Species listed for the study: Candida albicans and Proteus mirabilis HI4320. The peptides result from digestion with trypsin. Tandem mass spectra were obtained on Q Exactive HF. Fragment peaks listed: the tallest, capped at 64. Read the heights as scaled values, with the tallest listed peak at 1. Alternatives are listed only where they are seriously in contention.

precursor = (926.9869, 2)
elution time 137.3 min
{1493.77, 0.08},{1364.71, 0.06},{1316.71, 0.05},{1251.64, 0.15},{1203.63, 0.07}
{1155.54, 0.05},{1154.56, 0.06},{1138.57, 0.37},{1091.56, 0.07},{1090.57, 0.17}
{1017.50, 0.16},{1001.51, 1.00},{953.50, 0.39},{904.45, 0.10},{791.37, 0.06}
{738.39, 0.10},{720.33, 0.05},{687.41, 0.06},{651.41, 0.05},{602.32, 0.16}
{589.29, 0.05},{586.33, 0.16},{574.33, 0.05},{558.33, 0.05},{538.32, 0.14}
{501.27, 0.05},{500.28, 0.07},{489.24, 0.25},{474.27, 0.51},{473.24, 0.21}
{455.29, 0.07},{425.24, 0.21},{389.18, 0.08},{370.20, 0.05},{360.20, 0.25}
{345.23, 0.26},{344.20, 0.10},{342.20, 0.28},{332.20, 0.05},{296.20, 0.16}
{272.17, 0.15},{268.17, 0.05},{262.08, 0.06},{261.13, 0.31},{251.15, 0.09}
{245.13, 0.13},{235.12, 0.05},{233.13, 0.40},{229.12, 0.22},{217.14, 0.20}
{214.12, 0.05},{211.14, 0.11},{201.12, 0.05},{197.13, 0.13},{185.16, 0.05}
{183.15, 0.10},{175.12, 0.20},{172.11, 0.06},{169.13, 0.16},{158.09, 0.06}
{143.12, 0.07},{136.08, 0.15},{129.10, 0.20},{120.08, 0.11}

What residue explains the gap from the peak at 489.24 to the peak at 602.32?
That is a gap of 113.08, so it matches leucine or isoleucine (L/I) (residue mass 113.08).

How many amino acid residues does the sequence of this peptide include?
16 residues.

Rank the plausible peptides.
{"M[+15.9949]IVELIHPIAMDEGLR": 0.99}

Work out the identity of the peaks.
158.09  y1-NH3
175.12  y1
183.15  int. PI-CO
197.13  b2-CH4SO
201.12  int. VE-CO
211.14  int. PI
229.12  int. VE
233.13  a2
235.12  int. HP
251.15  int. IH
261.13  b2
296.20  b3-CH4SO
332.20  a3
342.20  int. IVE
345.23  y3
360.20  b3
425.24  b4-CH4SO
455.29  int. IVEL
474.27  y4
489.24  b4
538.32  b5-CH4SO
558.33  b10-H2O^2+
574.33  a5
589.29  y5
602.32  b5
651.41  b6-CH4SO
720.33  y6
738.39  y13-H2O^2+
791.37  y7
904.45  y8
1001.51  y9
1138.57  y10
1251.64  y11
1364.71  y12
1493.77  y13

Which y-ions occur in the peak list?
y1, y3, y4, y5, y6, y7, y8, y9, y10, y11, y12 and y13.